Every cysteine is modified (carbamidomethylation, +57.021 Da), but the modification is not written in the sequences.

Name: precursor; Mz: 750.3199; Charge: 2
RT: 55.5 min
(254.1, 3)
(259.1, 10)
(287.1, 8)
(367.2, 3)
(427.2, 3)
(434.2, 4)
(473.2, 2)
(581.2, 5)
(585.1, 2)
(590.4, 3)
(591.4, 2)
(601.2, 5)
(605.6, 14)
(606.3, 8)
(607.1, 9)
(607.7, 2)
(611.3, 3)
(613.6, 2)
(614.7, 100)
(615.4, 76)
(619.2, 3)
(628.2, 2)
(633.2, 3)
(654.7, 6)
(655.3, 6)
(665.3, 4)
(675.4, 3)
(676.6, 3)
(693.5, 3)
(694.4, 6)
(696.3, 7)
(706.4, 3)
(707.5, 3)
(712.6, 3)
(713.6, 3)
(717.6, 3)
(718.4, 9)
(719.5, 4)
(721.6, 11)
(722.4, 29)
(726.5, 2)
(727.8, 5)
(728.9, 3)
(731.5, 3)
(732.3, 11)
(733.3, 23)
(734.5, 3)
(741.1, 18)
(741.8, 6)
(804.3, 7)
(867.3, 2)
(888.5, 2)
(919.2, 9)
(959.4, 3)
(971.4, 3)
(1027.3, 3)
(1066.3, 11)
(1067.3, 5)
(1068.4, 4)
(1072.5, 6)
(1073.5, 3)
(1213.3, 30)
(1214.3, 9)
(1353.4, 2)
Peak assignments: y3 = 473.2, y4 = 633.2, y6 = 804.3, y7 = 919.2, y8 = 1066.3, y9 = 1213.3, y9 2+ = 607.1, b2 = 287.1, b3 = 434.2, b4 = 581.2, b5 = 696.3, b7 = 867.3, b8 = 1027.3, b10 = 1353.4, y4-H2O = 615.4, a2 = 259.1, p-H2O 2+ = 741.1, y8 isotope = 1067.3, y9 isotope = 1214.3
Putative peptide: [Delta:H(2)C(2)]-FLFM[Oxidation]DGNCYYK
Match probability: 85%
Other possibilities: none
PTMs: an acetaldehyde adduct on the N-terminus and oxidation on M4
Error: -0.6 ppm
Bond coverage: 7 of 10
Neutral mass: 1498.625 Da

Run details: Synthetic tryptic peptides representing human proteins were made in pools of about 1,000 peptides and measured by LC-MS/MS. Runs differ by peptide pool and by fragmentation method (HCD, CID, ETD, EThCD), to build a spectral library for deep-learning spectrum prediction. Conditions of this sample: run type: standard; material: synthetic tryptic peptide pool. Measured on Orbitrap Fusion ETD (CID). Low-resolution MS/MS; allow 0.5 m/z on fragment masses. Source: synthetic peptides.